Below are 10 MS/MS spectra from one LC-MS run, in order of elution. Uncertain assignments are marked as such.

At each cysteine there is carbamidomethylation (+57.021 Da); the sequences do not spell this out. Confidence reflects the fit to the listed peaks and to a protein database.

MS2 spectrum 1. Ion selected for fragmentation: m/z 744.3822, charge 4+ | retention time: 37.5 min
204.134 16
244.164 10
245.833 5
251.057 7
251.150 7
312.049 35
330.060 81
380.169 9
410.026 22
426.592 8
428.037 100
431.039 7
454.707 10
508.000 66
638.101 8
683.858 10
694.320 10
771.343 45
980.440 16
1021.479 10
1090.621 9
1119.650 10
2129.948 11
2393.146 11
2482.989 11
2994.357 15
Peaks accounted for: 204.134: y2 | 380.169: b4 | 771.343: b7 | 454.707: b8 2+ | 1021.479: b9
Call: HGGQEVYHIHM[Oxidation]HLLGGRPLGPM[Oxidation]LAHKG, low

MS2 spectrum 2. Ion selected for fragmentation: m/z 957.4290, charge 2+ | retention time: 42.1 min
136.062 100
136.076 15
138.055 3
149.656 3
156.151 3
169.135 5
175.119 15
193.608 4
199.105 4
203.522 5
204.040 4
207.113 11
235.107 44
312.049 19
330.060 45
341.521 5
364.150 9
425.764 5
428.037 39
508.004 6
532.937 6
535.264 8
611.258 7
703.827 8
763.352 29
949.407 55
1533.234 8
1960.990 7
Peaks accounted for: 175.119: y1 | 535.264: y4 | 763.352: y6 | 949.407: y8 | 235.107: b2 | 364.150: b3 | 207.113: a2 | 136.076: imm. Y
Call: YAELTCNLADNNCVTR, high
Calculated monoisotopic mass: 1912.8407 Da

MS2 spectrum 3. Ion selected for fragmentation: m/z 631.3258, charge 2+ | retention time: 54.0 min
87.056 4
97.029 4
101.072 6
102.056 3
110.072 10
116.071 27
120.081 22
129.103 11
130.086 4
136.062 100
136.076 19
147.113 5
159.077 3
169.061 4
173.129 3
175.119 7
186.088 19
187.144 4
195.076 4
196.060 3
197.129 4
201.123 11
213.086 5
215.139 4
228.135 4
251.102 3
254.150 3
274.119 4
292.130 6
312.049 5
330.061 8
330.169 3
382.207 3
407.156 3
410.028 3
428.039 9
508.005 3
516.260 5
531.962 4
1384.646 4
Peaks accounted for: 116.071: y1 | 186.088: b2 | 213.086: y2-NH3 | 169.061: b2-NH3 | 382.207: b4-H2O | 330.169: internal TLD | 407.156: internal DYQ | 87.056: imm. N | 101.072: imm. Q | 136.076: imm. Y
Call: ANITLDYQLNP, low

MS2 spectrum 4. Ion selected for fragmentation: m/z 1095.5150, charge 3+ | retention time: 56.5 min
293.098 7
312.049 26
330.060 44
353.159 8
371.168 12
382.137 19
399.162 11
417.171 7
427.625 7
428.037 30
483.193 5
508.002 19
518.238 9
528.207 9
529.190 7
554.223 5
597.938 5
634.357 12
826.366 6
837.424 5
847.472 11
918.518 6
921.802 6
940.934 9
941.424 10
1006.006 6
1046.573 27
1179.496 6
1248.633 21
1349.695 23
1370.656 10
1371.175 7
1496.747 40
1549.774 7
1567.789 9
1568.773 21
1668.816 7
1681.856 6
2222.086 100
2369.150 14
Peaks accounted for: 634.357: y5 | 847.472: y7 | 918.518: y8 | 1046.573: y9 | 1248.633: y11 | 1349.695: y12 | 1496.747: y13 | 1567.789: y14 | 2222.086: y20 | 2369.150: y21 | 417.171: b4 | 1549.774: y14-H2O | 399.162: b4-H2O | 528.207: b5-H2O | 529.190: b5-NH3 | 353.159: internal PSW-H2O | 371.168: internal PSW | 518.238: internal PSWF
Call: SNNTEPSWFPDSQNLAFTSDQAGRPQVYK, high
Calculated monoisotopic mass: 3283.5170 Da

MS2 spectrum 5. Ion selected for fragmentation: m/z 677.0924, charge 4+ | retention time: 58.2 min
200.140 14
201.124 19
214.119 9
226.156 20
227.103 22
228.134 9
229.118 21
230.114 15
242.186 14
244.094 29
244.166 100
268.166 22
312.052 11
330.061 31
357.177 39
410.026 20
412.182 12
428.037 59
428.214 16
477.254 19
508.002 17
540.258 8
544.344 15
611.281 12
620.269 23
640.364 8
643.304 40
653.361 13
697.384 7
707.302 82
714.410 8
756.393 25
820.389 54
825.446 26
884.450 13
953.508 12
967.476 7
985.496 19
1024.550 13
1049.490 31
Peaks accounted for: 244.166: y2 | 620.269: y5 | 707.302: y6 | 820.389: y7 | 1049.490: y9 | 640.364: b6 | 697.384: b7 | 825.446: b8 | 953.508: b9 | 477.254: b9 2+ | 1024.550: b10 | 226.156: y2-H2O | 643.304: y6-CH4SO | 756.393: y7-CH4SO | 884.450: y8-CH4SO | 985.496: y9-CH4SO | 268.166: b3-H2O | 201.124: internal LS | 227.103: internal PE | 229.118: internal LD | 230.114: internal TQ | 242.186: internal LK | 244.094: internal DQ | 357.177: internal LDQ | 412.182: internal PEGQ | 428.214: internal QALD | 611.281: internal PEGQQA
Call: ATLKPEGQQALDQLYTQLSNM[Oxidation]DPK, high
Calculated monoisotopic mass: 2704.3378 Da

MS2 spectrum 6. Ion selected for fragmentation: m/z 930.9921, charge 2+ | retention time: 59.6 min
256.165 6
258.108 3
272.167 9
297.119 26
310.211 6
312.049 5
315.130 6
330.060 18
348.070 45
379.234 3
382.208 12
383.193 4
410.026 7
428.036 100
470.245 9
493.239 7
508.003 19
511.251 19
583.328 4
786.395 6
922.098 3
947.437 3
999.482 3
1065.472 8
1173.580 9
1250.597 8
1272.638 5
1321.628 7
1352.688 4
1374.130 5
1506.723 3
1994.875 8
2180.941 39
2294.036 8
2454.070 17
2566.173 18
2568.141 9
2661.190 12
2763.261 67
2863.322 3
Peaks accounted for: 786.395: y6 | 1173.580: y11 | 1272.638: y12 | 1506.723: y14 | 256.165: b3
Call: IAAVSFVGSSGVAEYIYK, high
Calculated monoisotopic mass: 1859.9669 Da

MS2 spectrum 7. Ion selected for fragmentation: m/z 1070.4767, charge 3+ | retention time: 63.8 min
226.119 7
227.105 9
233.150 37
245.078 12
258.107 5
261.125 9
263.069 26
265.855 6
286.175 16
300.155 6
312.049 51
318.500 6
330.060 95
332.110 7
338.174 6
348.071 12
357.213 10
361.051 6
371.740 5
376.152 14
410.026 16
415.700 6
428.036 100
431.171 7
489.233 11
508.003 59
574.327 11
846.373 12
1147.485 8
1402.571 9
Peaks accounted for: 233.150: y2 | 489.233: b4 | 286.175: y3-H2O | 357.213: y4-H2O
Call: LIDM[Oxidation]LEDCDDVQEVYHNGEISDEVAATL, low

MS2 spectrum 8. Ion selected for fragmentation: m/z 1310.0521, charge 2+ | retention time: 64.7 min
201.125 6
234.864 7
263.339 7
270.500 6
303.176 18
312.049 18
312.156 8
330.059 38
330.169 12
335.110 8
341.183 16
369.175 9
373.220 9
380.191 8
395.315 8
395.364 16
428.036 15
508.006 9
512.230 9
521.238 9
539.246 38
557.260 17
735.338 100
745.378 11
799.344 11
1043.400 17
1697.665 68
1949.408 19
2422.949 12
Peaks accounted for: 303.176: y2 | 799.344: y6 | 1043.400: y8 | 330.169: b3 | 745.378: b8 | 1697.665: y13-CH4SO | 312.156: b3-H2O | 557.260: b6-H2O
Call: DTISSALGLWQDCEEDGM[Oxidation]EYQR, low

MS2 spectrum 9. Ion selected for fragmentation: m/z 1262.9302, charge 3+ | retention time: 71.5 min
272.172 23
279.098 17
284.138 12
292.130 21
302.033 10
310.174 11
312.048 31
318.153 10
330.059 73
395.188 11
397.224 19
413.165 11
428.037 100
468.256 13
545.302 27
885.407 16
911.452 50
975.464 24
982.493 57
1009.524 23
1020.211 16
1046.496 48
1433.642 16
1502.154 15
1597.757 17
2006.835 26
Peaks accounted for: 545.302: y4 | 1046.496: y9 | 1597.757: y14 | 885.407: y16 2+ | 911.452: y8-CH4SO | 982.493: y9-CH4SO | 397.224: internal PWL | 468.256: internal PWLA
Call: VDYQQSPWLASGWVVETAGDVSHLDAPAM[Oxidation]DELQR, low

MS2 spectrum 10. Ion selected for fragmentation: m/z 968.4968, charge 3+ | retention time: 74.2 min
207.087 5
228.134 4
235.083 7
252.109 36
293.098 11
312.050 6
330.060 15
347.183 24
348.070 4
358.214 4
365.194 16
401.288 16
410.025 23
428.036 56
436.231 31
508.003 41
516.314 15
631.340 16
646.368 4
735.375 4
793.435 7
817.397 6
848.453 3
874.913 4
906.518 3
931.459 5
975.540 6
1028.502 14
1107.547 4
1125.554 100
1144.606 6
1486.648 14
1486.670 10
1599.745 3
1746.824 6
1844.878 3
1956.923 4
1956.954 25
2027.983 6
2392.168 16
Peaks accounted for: 631.340: y4 | 252.109: b2 | 365.194: b3 | 874.913: b15 2+ | 931.459: b16 2+ | 235.083: b2-NH3 | 347.183: b3-H2O | 1844.878: b16-NH3 | 1028.502: b18-NH3 2+ | 358.214: internal LPF
Call: HNLSSDMHEVQLPFILNPVTRHYR, low

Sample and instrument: Runs appear to be phosphoproteomic analyses (HAMMOC phosphopeptide enrichment) of Klebsiella pneumoniae and a magA-related sample. Phosphopeptide enrichment by HAMMOC; proteomics LC-MS/MS processed with MaxQuant. Digestion enzyme: trypsin.